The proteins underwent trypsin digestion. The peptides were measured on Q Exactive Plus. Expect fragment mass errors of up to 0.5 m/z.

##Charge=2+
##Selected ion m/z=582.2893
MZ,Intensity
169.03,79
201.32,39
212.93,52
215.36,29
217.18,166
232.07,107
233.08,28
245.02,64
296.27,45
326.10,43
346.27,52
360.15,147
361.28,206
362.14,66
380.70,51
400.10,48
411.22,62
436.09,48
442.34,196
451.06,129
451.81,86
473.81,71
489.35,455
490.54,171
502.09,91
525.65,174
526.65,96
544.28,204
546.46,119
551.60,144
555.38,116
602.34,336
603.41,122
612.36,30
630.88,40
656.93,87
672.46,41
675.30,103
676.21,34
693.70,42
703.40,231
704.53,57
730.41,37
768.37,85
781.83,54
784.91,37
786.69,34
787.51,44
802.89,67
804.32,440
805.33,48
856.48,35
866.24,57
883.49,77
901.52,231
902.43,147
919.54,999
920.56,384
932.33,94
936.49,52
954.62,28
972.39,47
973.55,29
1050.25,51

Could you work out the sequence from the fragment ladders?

The precursor ion at m/z 582.2893 carries charge 2+, so its neutral mass is 1162.564 Da.

y-ion ladder, read starting at the C-terminus, from H2O plus a proton (19.018):
y2 232.07: +213.05 = maybe G + R, or N + V; order not shown
y3 361.28: +129.21 = E
y4 489.35: +128.07 = K/Q
y5 602.34: +112.99 = L/I
y6 703.40: +101.06 = T
y7 804.32: +100.92 = T
y8 919.54: +115.22 = D
What is left from the last y ion to MH+: 244.03 = maybe D + E, or F + P, or L/I + M, or M(+15.99) + P; order not shown

In the b series, reading runs from the N-terminus and begins at a proton (1.007):
b2 245.02: +244.01 = maybe D + E, or F + P, or L/I + M, or M(+15.99) + P; order not shown
b3 360.15: +115.13 = D
b? 675.30: +315.15 = maybe E + W; order not shown
b? 932.33: +257.03 = maybe A + W, or C(+57.02) + P, or E + K/Q, or R + T; order not shown
MH+ - H2O - last b ion: 213.23 = maybe G + R, or N + V; order not shown

Combined: {244.01}DTTL(K/Q)E{213.05}. These steps give only the mass of each gap. Any L could be I.

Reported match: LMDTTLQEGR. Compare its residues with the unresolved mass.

LM weighs 244.125, for the gap of 244.01.
GR weighs 213.123, for the gap of 213.05.
Total: 1162.565 Da calculated, 1162.564 Da from the precursor.

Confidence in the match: confident
Assignments: 232.07 [y2]; 361.28 [y3]; 489.35 [y4]; 602.34 [y5]; 703.40 [y6]; 804.32 [y7]; 919.54 [y8]; 525.65 [y9 2+]; 245.02 [b2]; 360.15 [b3]; 675.30 [b6]; 932.33 [b8]; 787.51 [y7-NH3]; 901.52 [y8-H2O]; 544.28 [b5-H2O]; 972.39 [b9-NH3]; 217.18 [a2]; 362.14 [y3 isotope]; 490.54 [y4 isotope]; 603.41 [y5 isotope]; 676.21 [b6 isotope]; 704.53 [y6 isotope]; 805.33 [y7 isotope]; 902.43 [y8-H2O isotope]; 920.56 [y8 isotope]; 973.55 [b9-NH3 isotope]